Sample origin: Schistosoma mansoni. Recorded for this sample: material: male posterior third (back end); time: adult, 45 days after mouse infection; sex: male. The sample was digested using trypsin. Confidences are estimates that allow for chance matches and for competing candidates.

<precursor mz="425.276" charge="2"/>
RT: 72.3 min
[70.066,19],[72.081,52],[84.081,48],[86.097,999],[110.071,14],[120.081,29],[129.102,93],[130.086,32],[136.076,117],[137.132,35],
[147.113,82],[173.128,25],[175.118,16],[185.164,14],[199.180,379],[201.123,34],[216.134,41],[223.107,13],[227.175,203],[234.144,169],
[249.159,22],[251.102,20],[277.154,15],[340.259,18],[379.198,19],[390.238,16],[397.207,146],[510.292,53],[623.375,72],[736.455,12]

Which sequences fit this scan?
{"IILLYSK": 0.98}

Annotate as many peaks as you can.
84.081 [K-NH3 immonium] | 86.097 [L/I immonium] | 129.102 [y1-H2O] | 130.086 [y1-NH3] | 136.076 [Y immonium] | 147.113 [y1] | 199.180 [a2] | 216.134 [y2-H2O] | 223.107 [internal YS-CO] | 227.175 [b2] | 234.144 [y2] | 249.159 [internal LY-CO] | 251.102 [internal YS] | 277.154 [internal LY] | 340.259 [b3] | 379.198 [y3-H2O] | 390.238 [internal LLY] | 397.207 [y3] | 510.292 [y4] | 623.375 [y5] | 736.455 [y6]

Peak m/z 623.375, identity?
The peak at m/z 623.375 comes from y5, that is, the last 5 residues (LLYSK), charge 1+.